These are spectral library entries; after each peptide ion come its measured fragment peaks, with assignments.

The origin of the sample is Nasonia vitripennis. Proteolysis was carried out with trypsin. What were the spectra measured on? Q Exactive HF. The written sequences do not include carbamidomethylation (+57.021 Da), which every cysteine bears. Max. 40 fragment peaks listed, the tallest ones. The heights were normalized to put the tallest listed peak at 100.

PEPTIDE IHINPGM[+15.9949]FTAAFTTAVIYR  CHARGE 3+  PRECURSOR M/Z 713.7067
(147.113,13);
(166.061,9);
(175.119,28) "y1";
(199.180,13);
(201.124,12);
(215.138,10);
(221.128,9);
(229.118,14);
(231.114,14);
(234.123,9);
(249.158,10);
(251.150,41) "b2";
(338.181,8) "y2";
(364.233,25) "b3";
(390.199,14) "b7++";
(451.263,21) "y3";
(478.277,31) "b4";
(482.189,29);
(488.226,11);
(505.252,54) "b9-H2O++";
(532.217,9);
(540.764,15) "b10-H2O++";
(541.274,8);
(550.336,39) "y4";
(621.370,48) "y5";
(632.349,11) "b6";
(648.324,9);
(722.420,77) "y6";
(779.388,33) "b7";
(820.422,11);
(823.467,100) "y7";
(970.534,88) "y8";
(971.552,45);
(972.535,10);
(1041.567,54) "y9";
(1098.551,11) "b10";
(1112.598,44) "y10";
(1169.573,15) "b11";
(1170.561,14);
(1213.660,10) "y11"
Confidence: 99%

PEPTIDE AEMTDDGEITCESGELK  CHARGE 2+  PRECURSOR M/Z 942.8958
(130.086,4) "y1-NH3";
(147.112,9) "y1";
(155.081,5);
(173.092,22) "a2";
(201.087,61) "b2";
(205.100,8) "int(MT-CO)";
(233.095,16) "int(MT)";
(260.196,13) "y2";
(302.097,5) "int(DGE)";
(330.111,5) "int(MTD-H2O)";
(332.129,12) "b3";
(348.121,7) "int(MTD)";
(415.165,6) "b4-H2O";
(433.176,10) "b4";
(446.260,13) "y4";
(463.148,11) "int(MTDD)";
(518.173,7);
(530.196,6) "b5-H2O";
(533.292,24) "y5";
(548.204,4) "b5";
(631.206,4);
(645.216,5) "b6-H2O";
(649.210,6);
(662.335,14) "y6";
(664.223,5);
(777.306,5);
(822.365,32) "y7";
(831.283,8) "b8-H2O";
(849.290,10) "b8";
(923.412,100) "y8";
(1025.606,7);
(1036.496,62) "y9";
(1165.538,15) "y10";
(1222.560,45) "y11";
(1337.588,32) "y12";
(1434.593,4) "y13-H2O";
(1452.613,40) "y13";
(1535.655,5) "y14-H2O";
(1553.664,33) "y14";
(1684.702,11) "y15"
Confidence: 99%